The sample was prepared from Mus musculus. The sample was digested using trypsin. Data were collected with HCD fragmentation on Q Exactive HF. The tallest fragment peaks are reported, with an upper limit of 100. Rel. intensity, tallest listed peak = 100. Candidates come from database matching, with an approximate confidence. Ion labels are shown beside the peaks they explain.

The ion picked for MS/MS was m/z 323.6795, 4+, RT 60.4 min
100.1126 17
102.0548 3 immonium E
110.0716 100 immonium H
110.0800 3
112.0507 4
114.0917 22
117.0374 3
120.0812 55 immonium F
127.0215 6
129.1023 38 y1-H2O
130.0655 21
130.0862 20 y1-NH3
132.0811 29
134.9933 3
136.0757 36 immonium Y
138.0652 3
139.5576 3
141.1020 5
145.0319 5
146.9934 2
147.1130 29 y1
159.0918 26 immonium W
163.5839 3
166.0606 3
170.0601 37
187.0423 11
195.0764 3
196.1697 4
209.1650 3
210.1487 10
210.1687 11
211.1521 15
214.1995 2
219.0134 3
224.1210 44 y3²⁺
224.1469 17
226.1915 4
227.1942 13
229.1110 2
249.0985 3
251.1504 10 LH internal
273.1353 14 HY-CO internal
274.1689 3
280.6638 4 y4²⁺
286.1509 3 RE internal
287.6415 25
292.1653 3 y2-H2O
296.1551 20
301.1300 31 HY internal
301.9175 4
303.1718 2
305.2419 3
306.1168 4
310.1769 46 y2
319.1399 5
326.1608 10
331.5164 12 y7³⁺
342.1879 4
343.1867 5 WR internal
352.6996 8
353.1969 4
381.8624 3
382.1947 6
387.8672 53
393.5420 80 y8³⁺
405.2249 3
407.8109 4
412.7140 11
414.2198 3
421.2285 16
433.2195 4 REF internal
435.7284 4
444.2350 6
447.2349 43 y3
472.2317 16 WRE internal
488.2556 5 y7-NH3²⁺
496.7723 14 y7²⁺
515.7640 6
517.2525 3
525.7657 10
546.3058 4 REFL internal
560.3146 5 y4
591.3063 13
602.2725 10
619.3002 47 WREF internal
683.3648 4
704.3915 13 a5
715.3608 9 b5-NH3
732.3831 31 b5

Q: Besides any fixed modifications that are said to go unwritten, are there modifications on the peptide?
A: None.

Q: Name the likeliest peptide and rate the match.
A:
#1 LWREFLHYK	99%

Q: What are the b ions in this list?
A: b5.

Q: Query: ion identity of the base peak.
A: The peak at m/z 110.0716 belongs to immonium H, i.e. the immonium ion of histidine.